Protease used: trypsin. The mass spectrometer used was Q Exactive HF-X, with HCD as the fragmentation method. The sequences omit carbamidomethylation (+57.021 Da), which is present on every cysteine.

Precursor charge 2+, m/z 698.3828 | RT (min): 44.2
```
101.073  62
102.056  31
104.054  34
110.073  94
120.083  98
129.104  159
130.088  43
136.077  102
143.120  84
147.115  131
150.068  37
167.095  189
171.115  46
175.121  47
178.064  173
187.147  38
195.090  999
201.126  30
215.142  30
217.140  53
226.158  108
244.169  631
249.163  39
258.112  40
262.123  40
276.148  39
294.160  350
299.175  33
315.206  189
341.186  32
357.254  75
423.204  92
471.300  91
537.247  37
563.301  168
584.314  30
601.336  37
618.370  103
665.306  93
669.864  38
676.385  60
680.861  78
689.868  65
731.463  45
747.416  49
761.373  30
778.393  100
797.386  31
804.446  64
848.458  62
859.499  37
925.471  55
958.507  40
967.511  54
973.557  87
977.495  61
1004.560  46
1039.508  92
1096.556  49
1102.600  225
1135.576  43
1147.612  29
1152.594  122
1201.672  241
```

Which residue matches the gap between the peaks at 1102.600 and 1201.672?
The gap equals 99.072 and corresponds to valine (V), which has a residue mass of 99.068.

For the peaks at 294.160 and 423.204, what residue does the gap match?
With a residue mass of 129.043, glutamate (E) matches the gap of 129.044.

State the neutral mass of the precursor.
(m/z − 1.00728) × 2 = 1394.751 Da.

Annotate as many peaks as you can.
147.115: y1, 244.169: y2, 357.254: y3, 471.300: y4, 618.370: y5, 973.557: y8, 1102.600: y9, 1201.672: y10, 601.336: y10^2, 669.864: y11^2, 195.090: b2, 294.160: b3, 423.204: b4, 537.247: b5, 665.306: b6, 778.393: b7, 925.471: b8, 1039.508: b9, 1152.594: b10, 129.104: y1-18, 130.088: y1-17, 226.158: y2-18, 276.148: b3-18, 761.373: b7-17, 1135.576: b10-17, 167.095: a2, 689.868: precursor-17^2, 262.123: internal-FN, 101.073: Q immonium, 102.056: E immonium, 110.073: H immonium, 120.083: F immonium

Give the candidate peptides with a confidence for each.
GHVENQIFNLPK
Assignment confidence: firm
Not ruled out: none in contention

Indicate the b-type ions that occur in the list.
b2, b3, b4, b5, b6, b7, b8, b9 and b10.